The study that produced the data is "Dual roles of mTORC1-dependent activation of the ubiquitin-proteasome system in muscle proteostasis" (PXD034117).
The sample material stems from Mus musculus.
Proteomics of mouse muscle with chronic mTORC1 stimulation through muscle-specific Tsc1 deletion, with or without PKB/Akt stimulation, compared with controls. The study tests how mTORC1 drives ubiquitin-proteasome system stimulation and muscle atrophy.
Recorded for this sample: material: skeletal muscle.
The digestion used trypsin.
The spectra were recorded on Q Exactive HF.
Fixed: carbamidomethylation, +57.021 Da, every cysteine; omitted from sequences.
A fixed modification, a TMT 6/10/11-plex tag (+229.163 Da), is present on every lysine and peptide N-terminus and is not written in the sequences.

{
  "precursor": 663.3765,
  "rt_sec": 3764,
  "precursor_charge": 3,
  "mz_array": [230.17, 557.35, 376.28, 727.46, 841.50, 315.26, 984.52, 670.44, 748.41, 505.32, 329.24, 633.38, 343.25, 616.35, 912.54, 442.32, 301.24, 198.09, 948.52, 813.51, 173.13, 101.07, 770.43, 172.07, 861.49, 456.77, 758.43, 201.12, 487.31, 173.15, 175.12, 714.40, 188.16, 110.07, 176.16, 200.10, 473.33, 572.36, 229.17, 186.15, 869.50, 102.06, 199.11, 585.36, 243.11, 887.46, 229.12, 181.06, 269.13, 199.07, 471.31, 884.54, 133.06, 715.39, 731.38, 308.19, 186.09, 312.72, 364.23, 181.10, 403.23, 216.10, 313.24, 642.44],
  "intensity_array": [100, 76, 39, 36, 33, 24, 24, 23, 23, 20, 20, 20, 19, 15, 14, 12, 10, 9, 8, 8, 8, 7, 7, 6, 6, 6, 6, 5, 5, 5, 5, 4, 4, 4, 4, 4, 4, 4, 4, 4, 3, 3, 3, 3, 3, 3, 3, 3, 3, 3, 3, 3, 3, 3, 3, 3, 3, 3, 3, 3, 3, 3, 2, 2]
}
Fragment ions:
376.28: y1 +K
505.32: y2 +E
633.38: y3 +Q
748.41: y4 +D
861.49: y5 +L
948.52: y6 +S
329.24: b1 +V
442.32: b2 +I
557.35: b3 +D
670.44: b4 +L
727.46: b5 +G
841.50: b6 +N
912.54: b7 +A
487.31: y2-H2O
616.35: y3-NH3
308.19: y3-H2O++
731.38: y4-NH3
301.24: a1
642.44: a4
813.51: a6
884.54: a7
172.07: internal GN
173.13: internal SL-CO
186.09: internal NA
198.09: internal QS-H2O
200.10: internal AQ
201.12: internal SL
216.10: internal QS
229.12: internal ID
243.11: internal GNA
101.07: immonium Q
102.06: immonium E
230.17: intact tag
Sequence: VIDLGNAQSLDQEK
Probability: 99%
Mods: only the fixed ones | Precursor mass error: +4.3 ppm | Share of listed intensity explained: 76% | Backbone bonds with an ion: 13 of 13 | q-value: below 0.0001 | From protein: Obscurin (Obscn, A2AAJ9) | Location: 8725-8738 | Species: Mus musculus